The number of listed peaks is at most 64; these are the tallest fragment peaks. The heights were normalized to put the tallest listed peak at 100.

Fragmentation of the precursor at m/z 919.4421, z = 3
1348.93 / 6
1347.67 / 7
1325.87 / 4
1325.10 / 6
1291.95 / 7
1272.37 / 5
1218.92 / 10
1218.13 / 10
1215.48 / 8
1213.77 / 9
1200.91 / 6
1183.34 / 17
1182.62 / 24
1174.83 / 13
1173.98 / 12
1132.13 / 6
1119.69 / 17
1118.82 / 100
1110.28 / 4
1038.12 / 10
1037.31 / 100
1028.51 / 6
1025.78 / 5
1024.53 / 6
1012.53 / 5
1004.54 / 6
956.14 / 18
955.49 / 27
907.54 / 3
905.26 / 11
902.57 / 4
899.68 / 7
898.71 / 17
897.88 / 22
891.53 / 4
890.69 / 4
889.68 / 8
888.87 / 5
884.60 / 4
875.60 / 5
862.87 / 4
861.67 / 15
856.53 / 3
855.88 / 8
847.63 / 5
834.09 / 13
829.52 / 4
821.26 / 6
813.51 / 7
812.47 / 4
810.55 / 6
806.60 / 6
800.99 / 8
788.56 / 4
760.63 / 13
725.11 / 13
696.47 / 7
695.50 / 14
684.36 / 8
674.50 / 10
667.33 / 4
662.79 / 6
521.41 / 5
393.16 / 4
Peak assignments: 695.50 [y6], 1024.53 [y9], 1347.67 [y12], 674.50 [y12++], 725.11 [y13++], 760.63 [y14++], 834.09 [y15++], 897.88 [y16++], 955.49 [y17++], 1037.31 [y18++], 1118.82 [y19++], 1182.62 [y20++], 1218.13 [y21++], 861.67 [y22+++], 393.16 [b4], 521.41 [b5], 684.36 [b6], 667.33 [b6-NH3]
Top candidate: SSFAQYYDQFATPLLITDPAHNEK (secure)
Modifications: none
Calculated mass: 2755.3130 Da
Mass error: -3.1 ppm
Intensity explained: 55%
Bonds covered: 13 of 23
From protein: Melibiose/raffinose/stachyose-binding protein MelE (melE, O34335)
Precursor neutral mass: 2755.304 Da

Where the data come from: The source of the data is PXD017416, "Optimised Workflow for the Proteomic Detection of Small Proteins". The analysed material came from Bacillus subtilis subsp. subtilis str. 168. The sample: strain: 168 trp+; material: cells; extract: Lys-C digest; method: LTQ Orbitrap Elite, CID. Spectra were acquired by CID fragmentation. Fragments were measured at unit resolution, so match them within 0.5 m/z.